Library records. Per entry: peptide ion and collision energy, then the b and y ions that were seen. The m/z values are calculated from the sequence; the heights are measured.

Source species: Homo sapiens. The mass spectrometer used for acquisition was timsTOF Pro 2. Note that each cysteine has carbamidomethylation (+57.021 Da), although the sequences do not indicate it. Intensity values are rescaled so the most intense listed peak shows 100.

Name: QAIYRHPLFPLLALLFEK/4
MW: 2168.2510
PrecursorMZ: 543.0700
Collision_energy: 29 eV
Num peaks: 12
276.155 21 y2
423.224 54 y3
536.308 10 y4
563.811 100 b9^2
612.338 65 b10^2
632.352 54 b5
649.392 34 y5
668.880 58 b11^2
720.429 33 y6
760.940 53 b13^2
833.513 24 y7
979.547 31 b8

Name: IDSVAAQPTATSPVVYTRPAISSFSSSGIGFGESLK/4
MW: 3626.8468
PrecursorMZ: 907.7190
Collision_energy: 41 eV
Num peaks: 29
415.219 87 b4
486.256 70 b5
533.293 96 y5
541.280 84 y11^2
557.293 51 b6
680.361 58 y6
685.352 81 b7
737.383 91 y7
782.404 70 b8
850.467 61 y8
883.452 69 b9
907.488 100 y9
994.520 64 y10
1013.534 55 b20^2
1055.537 93 b11
1070.076 76 b21^2
1081.552 59 y11
1096.055 63 y21^2
1142.569 60 b12
1145.589 69 y22^2
1157.108 71 b23^2
1168.584 86 y12
1230.642 51 b24^2
1243.650 65 y24^2
1287.166 75 y25^2
1317.674 97 b26^2
1337.690 64 y26^2
1338.690 67 b14
1389.701 62 b28^2

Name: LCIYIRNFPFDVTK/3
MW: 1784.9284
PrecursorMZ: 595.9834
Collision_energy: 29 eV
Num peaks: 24
248.160 33 y2
274.122 49 b2
347.229 6 y3
353.692 36 y6^2
387.206 20 b3
427.226 47 y7^2
462.256 35 y4
467.252 37 b7^2
550.269 30 b4
562.298 17 y9^2
589.313 24 b9^2
609.324 26 y5
618.840 45 y10^2
700.372 44 y11^2
706.377 17 y6
720.361 59 b11^2
756.914 100 y12^2
820.419 28 b13^2
836.929 91 y13^2
933.497 20 b7
967.488 19 y8
1080.566 27 b8
1123.589 25 y9
1236.674 26 y10

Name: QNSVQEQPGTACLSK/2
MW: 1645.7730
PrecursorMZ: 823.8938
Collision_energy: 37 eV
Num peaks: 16
234.145 66 y2
347.229 55 y3
429.209 67 b4
507.260 64 y4
557.268 100 b5
578.297 38 y5
686.310 7 b6
736.366 77 y7
814.369 84 b7
833.419 83 y8
961.477 10 y9
1069.491 24 b10
1090.520 29 y10
1218.578 72 y11
1317.647 18 y12
1413.643 63 b13